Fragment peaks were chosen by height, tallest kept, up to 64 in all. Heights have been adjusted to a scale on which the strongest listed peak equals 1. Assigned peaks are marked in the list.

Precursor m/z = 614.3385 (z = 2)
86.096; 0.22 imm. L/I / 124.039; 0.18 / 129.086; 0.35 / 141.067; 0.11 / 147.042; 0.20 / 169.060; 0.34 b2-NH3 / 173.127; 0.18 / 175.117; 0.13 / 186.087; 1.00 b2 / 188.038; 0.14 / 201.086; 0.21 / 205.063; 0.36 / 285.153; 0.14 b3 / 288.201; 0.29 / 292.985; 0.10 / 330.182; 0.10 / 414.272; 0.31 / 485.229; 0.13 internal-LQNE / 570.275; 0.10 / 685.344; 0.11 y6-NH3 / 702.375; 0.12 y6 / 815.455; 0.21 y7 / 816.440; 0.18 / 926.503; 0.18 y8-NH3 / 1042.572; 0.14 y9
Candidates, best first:
1. GQVQLQNELAK (prob. 90%)
Backbone bonds with an ion: 4 of 10
Protein's organism: Streptococcus pneumoniae
Observed mass: 1226.662 Da

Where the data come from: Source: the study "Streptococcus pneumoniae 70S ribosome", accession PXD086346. Sampled organism(s): Streptococcus pneumoniae TIGR4. Digestion protease: trypsin. The peptides were measured on Q Exactive HF.